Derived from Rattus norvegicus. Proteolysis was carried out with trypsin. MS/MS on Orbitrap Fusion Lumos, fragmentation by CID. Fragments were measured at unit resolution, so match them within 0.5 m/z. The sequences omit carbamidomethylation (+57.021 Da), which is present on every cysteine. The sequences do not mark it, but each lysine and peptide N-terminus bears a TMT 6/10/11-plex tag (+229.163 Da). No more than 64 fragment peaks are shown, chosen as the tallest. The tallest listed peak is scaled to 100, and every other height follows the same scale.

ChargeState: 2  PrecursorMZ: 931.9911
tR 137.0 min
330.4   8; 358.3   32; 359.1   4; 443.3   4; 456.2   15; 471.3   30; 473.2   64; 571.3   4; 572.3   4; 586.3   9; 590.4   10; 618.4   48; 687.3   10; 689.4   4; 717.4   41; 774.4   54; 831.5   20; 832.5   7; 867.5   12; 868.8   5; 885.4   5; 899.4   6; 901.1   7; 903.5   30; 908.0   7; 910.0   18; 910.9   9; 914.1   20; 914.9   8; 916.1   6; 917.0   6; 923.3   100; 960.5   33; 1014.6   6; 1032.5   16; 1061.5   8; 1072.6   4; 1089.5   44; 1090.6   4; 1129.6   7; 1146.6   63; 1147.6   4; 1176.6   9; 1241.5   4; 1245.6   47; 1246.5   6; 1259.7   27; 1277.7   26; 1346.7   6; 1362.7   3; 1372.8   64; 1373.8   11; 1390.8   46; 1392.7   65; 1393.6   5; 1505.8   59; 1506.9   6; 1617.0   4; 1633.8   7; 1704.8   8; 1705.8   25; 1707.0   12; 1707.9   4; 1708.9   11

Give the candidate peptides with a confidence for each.
QLFVNEESTIPNSR (99%)

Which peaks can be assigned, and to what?
a(1) = 330.4, b(1) = 358.3, a(2) = 443.3, y(4)-NH3 = 456.2, b(2) = 471.3, y(4) = 473.2, y(5) = 586.3, a(3) = 590.4, b(3) = 618.4, y(6) = 687.3, a(4) = 689.4, b(4) = 717.4, y(7) = 774.4, b(5) = 831.5, b(5) iso1 = 832.5, y(8)-H2O = 885.4, y(8) = 903.5, p-H2O++ = 923.3, b(6) = 960.5, y(9)-H2O = 1014.6, y(9) = 1032.5, a(7) = 1061.5, b(7)-NH3 = 1072.6, b(7) = 1089.5, b(7) iso1 = 1090.6, y(10)-NH3 = 1129.6, y(10) = 1146.6, y(10) iso1 = 1147.6, b(8) = 1176.6, y(11) = 1245.6, y(11) iso1 = 1246.5, b(9)-H2O = 1259.7, b(9) = 1277.7, a(10) = 1362.7, b(10)-H2O = 1372.8, b(10)-H2O iso1 = 1373.8, b(10) = 1390.8, y(12) = 1392.7, y(12) iso1 = 1393.6, y(13) = 1505.8, y(13) iso1 = 1506.9